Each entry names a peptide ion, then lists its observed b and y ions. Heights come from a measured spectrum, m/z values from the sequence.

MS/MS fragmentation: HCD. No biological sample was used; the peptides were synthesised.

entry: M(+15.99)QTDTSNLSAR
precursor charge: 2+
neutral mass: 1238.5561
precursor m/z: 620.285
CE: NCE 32
      m/z      Int. annotation
=============================
  175.119        13        y1
  246.156        10        y2
  276.101        30        b2
  333.188        23        y3
  377.149         8        b3
  446.272        15        y4
  560.315        16        y5
  647.347        34        y6
  748.395        52        y7
  863.422        59        y8
  964.469       100        y9
 1092.528         9       y10

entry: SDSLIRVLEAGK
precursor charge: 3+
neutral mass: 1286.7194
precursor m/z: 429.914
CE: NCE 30
      m/z      Int. annotation
=============================
  147.113        17        y1
  203.066        35        b2
  204.134        24        y2
  275.171        27        y3
  290.098         5        b3
  386.737         6    y7(2+)
  404.214         8        y4
  443.279        33    y8(2+)
  499.821        19    y9(2+)
  517.298         4        y5
  543.338       100   y10(2+)
  600.851        28   y11(2+)
  616.366         4        y6
  672.367         1        b6
  772.468         3        y7
  885.552         4        y8

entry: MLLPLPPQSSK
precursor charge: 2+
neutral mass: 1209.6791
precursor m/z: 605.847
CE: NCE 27
      m/z      Int. annotation
=============================
  245.132        61        b2
  322.174         6    y6(2+)
  358.216        18        b3
  427.243        32    y8(2+)
  455.269         3        b4
  483.785        24    y9(2+)
  546.288         3        y5
  568.353         2        b5
  643.341        56        y6
  756.425         6        y7
  853.478       100        y8
  966.562        11        y9
 1079.646         1       y10

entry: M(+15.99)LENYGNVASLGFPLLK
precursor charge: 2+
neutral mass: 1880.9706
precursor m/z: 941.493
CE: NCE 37
      m/z      Int. annotation
=============================
  147.113         9        y1
  260.197        29        y2
  261.127        42        b2
  373.281         7        y3
  390.169        28        b3
  470.334       100        y4
  504.212         8        b4
  617.402        11        y5
  667.276         6        b5
  674.424        25        y6
  787.508        10        y7
  838.340         1        b7
  874.540        13        y8
  937.408         2        b8
  945.577        17        y9
 1044.645         5       y10
 1158.688         2       y11
 1215.710        10       y12
 1378.773         3       y13
 1492.816         2       y14

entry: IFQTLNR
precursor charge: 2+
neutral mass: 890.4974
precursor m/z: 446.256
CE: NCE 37
      m/z      Int. annotation
=============================
  175.119        36        y1
  261.160         9        b2
  289.162        19        y2
  402.246        22        y3
  503.294        76        y4
  631.352       100        y5
  778.421        53        y6

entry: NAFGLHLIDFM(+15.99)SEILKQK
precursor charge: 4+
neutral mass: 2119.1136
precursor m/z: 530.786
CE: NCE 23
      m/z      Int. annotation
=============================
  186.087        15        b2
  333.156         3        b3
  380.542         2    y9(3+)
  423.258         1    y7(2+)
  496.776         3    y8(2+)
  516.350         2        y4
  539.961         4   y13(3+)
  570.310         6    y9(2+)
  577.655         3   y14(3+)
  596.662        49   y15(3+)
  627.824        12   y10(2+)
  629.434         2        y5
  645.685       100   y16(3+)
  669.364        24   y17(3+)
  684.366         5   y11(2+)
  740.908         3   y12(2+)
  809.437         2   y13(2+)
  845.509         3        y7